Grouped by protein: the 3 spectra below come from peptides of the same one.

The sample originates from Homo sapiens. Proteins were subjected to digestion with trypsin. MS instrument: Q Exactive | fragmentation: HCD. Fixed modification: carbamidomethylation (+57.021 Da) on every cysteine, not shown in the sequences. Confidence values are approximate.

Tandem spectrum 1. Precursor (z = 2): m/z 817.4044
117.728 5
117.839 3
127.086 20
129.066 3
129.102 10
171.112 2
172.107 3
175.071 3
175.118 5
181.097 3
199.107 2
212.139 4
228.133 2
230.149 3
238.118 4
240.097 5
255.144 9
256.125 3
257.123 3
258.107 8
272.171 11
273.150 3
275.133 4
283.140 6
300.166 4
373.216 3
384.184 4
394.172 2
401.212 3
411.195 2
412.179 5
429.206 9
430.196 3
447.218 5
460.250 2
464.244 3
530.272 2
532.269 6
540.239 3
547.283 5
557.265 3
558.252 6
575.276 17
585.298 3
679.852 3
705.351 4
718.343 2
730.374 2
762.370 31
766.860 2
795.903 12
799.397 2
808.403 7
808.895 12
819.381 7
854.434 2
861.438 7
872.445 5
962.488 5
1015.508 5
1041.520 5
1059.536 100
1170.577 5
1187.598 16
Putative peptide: SSTK(+43.01)QPTVGGTSSTPR [90%]
Peaks accounted for:
117.728 5 unknown
117.839 3 unknown
127.086 20 unknown
129.066 3 unknown
129.102 10 unknown
171.112 2 int. PT-28
172.107 3 unknown
175.071 3 b2
175.118 5 y1
181.097 3 int. PT-18
199.107 2 int. PT
212.139 4 unknown
228.133 2 unknown
230.149 3 unknown
238.118 4 unknown
240.097 5 unknown
255.144 9 y2-17
256.125 3 unknown
257.123 3 unknown
258.107 8 b3-18
272.171 11 y2
273.150 3 unknown
275.133 4 unknown
283.140 6 unknown
300.166 4 int. K(+43.01)Q
373.216 3 y3
384.184 4 unknown
394.172 2 unknown
401.212 3 int. TK(+43.01)Q
411.195 2 unknown
412.179 5 unknown
429.206 9 b4-18
430.196 3 b4-17
447.218 5 b4
460.250 2 y4
464.244 3 unknown
530.272 2 y11(2+)
532.269 6 unknown
540.239 3 unknown
547.283 5 y5
557.265 3 b5-18
558.252 6 b5-17
575.276 17 b5
585.298 3 y12-18(2+)
679.852 3 y13(2+)
705.351 4 y7
718.343 2 unknown
730.374 2 y14(2+)
762.370 31 y8
766.860 2 unknown
795.903 12 unknown
799.397 2 unknown
808.403 7 precursor-18(2+)
808.895 12 precursor-17(2+)
819.381 7 unknown
854.434 2 b8-18
861.438 7 y9
872.445 5 b8
962.488 5 y10
1015.508 5 unknown
1041.520 5 y11-18
1059.536 100 y11
1170.577 5 y12-17
1187.598 16 y12

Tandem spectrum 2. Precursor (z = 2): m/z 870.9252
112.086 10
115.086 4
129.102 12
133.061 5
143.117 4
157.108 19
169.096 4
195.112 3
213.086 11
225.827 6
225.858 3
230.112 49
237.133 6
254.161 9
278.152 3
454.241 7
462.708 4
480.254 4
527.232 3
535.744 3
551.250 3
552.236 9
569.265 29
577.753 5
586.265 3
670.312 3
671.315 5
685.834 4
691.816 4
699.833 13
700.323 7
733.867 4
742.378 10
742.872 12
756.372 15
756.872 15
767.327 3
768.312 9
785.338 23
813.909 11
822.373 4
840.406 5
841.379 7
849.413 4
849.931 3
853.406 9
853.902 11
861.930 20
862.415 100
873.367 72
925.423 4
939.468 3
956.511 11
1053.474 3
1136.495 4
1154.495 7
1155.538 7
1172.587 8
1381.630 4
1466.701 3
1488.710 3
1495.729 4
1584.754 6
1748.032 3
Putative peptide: RPAEDTDRETVAGIPN [99%]
Peaks accounted for:
112.086 10 immonium R-17
115.086 4 unknown
129.102 12 unknown
133.061 5 y1
143.117 4 unknown
157.108 19 unknown
169.096 4 int. PA
195.112 3 unknown
213.086 11 y2-17
225.827 6 unknown
225.858 3 unknown
230.112 49 y2
237.133 6 b2-17
254.161 9 b2
278.152 3 unknown
454.241 7 b4
462.708 4 b8-17(2+)
480.254 4 unknown
527.232 3 b9-17(2+)
535.744 3 b9(2+)
551.250 3 b5-18
552.236 9 b5-17
569.265 29 b5
577.753 5 b10-17(2+)
586.265 3 b10(2+)
670.312 3 b6
671.315 5 b12(2+)
685.834 4 unknown
691.816 4 unknown
699.833 13 b13(2+)
700.323 7 y13-17(2+)
733.867 4 unknown
742.378 10 unknown
742.872 12 unknown
756.372 15 b14(2+)
756.872 15 b14(2+) 13C
767.327 3 b7-18
768.312 9 b7-17
785.338 23 b7
813.909 11 unknown
822.373 4 unknown
840.406 5 unknown
841.379 7 unknown
849.413 4 unknown
849.931 3 unknown
853.406 9 unknown
853.902 11 unknown
861.930 20 precursor-18(2+)
862.415 100 precursor-17(2+)
873.367 72 unknown
925.423 4 unknown
939.468 3 unknown
956.511 11 y9
1053.474 3 unknown
1136.495 4 unknown
1154.495 7 b10-17
1155.538 7 unknown
1172.587 8 y11
1381.630 4 b13-17
1466.701 3 unknown
1488.710 3 unknown
1495.729 4 unknown
1584.754 6 y15
1748.032 3 unknown

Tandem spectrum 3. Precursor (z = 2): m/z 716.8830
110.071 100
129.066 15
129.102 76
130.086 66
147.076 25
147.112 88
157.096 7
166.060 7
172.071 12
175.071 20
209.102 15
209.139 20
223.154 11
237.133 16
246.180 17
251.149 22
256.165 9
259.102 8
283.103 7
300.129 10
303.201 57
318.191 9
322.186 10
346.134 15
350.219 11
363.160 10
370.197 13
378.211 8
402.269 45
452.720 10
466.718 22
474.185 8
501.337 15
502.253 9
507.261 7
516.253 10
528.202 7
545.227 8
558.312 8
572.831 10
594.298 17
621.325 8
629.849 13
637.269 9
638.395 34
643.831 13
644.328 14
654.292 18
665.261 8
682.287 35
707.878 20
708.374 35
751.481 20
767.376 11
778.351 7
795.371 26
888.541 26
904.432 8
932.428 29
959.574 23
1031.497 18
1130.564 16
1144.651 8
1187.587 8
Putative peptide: SSNGQAHIHVVGVK [99%]
Peaks accounted for:
110.071 100 immonium H
129.066 15 unknown
129.102 76 y1-18
130.086 66 y1-17
147.076 25 a2
147.112 88 y1
157.096 7 int. VG
166.060 7 unknown
172.071 12 int. NG
175.071 20 b2
209.102 15 int. AH
209.139 20 int. HV-28
223.154 11 int. HI-28
237.133 16 int. HV
246.180 17 y2
251.149 22 int. HI
256.165 9 int. VVG
259.102 8 int. SNG
283.103 7 unknown
300.129 10 int. NGQ
303.201 57 y3
318.191 9 unknown
322.186 10 int. AHI
346.134 15 b4
350.219 11 int. IHV
363.160 10 unknown
370.197 13 unknown
378.211 8 unknown
402.269 45 y4
452.720 10 unknown
466.718 22 b9(2+)
474.185 8 unknown
501.337 15 y5
502.253 9 unknown
507.261 7 unknown
516.253 10 b10(2+)
528.202 7 b6-17
545.227 8 b6
558.312 8 unknown
572.831 10 y11(2+)
594.298 17 b12(2+)
621.325 8 unknown
629.849 13 y12(2+)
637.269 9 unknown
638.395 34 y6
643.831 13 b13(2+)
644.328 14 b13(2+) 13C
654.292 18 a7
665.261 8 b7-17
682.287 35 b7
707.878 20 precursor-18(2+)
708.374 35 precursor-17(2+)
751.481 20 y7
767.376 11 a8
778.351 7 b8-17
795.371 26 b8
888.541 26 y8
904.432 8 a9
932.428 29 b9
959.574 23 y9
1031.497 18 b10
1130.564 16 b11
1144.651 8 y11
1187.587 8 b12

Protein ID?
AT-rich interactive domain-containing protein 2 (ARID2, Q68CP9).